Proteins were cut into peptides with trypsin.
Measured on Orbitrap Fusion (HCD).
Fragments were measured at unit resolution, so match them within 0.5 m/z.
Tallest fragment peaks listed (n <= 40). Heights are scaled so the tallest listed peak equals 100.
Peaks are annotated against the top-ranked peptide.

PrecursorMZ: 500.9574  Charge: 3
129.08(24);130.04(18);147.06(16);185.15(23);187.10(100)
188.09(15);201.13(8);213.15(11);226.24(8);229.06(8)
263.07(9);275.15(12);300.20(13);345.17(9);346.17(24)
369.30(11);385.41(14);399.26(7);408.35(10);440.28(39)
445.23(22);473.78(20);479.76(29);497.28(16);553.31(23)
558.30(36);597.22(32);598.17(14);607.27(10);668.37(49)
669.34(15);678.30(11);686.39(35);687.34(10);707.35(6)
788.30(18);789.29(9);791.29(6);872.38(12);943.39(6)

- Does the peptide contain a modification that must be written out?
  Yes. To report: oxidation on M7.

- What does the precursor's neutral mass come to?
  Using (m/z − 1.00728) × 3, the mass is 1499.850 Da.

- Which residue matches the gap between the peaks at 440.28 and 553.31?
  Measured gap 113.03 versus residue mass 113.08: a match to leucine or isoleucine (L/I).

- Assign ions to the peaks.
  129.08 is a1+ or y1-H2O+; 147.06 is y1+; 185.15 is b3++; 201.13 is y2-NH3+; 275.15 is y3+; 346.17 is y4+; 369.30 is b3+; 399.26 is b7-H2O++; 408.35 is b7++; 440.28 is b4+; 445.23 is y5+; 553.31 is b5+; 558.30 is y6+; 668.37 is b6+; 669.34 is b6+ iso1; 678.30 is b14++; 686.39 is y8+; 687.34 is y8+ iso1; 872.38 is b8+; 943.39 is b9+

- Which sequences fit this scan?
  RVLALDM[+15.9949]GALVAGAK
Match probability: 0.99
Runners-up: -

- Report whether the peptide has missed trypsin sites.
  The sequence shows 1: after R1.